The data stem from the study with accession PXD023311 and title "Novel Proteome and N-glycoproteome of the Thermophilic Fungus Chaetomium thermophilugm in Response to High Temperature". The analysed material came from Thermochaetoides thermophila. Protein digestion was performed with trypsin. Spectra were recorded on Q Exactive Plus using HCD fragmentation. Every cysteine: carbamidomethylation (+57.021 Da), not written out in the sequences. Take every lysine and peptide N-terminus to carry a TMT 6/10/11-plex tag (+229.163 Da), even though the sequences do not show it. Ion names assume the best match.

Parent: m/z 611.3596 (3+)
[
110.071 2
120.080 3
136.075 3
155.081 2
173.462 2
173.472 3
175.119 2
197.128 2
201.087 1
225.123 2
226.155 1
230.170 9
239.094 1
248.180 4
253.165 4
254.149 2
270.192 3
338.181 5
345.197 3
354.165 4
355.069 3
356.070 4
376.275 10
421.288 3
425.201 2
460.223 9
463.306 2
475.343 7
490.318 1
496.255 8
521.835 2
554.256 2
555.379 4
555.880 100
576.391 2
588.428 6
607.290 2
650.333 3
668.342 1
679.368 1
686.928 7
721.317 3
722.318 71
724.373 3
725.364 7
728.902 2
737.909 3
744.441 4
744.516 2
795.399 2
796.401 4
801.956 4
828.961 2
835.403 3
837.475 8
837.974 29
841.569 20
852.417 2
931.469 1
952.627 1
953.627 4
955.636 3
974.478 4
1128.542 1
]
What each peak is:
376.275 y1 +K
475.343 y2 +V
588.428 y3 +I
744.516 y5 +GV
841.569 y6 +P
421.288 y6²⁺
555.880 y8²⁺ +LR
686.928 y10²⁺ +FD
744.441 y11²⁺ +N(+0.98)
345.197 b1 +D
460.223 b2 +N(+0.98)
607.290 b3 +F
722.318 b4 +D
835.403 b5 +L
496.255 b6²⁺ +R
679.368 b10²⁺
728.902 b11²⁺ +V
974.478 b6-NH3
1128.542 b8-NH3
155.081 int. PG
254.149 int. PGV
270.192 int. LR
120.080 imm F
230.170 whole tag
Top hit: DN(+0.98)FDLRPGVIVK - 99%
Modifications: deamidation on N2
Chemical formula: C78[13C]8H140N18[15N]2O23
Calculated monoisotopic mass: 1831.0609 Da
Precursor mass error: -2.2 ppm
Bonds covered: 10 of 11
Source protein: S-adenosylmethionine synthase (CTHT_0009260, G0S098)
Protein positions: 354-365
Species: Chaetomium thermophilum
Precursor neutral mass: 1831.057 Da
Residues whose order the peaks leave open: G8-V9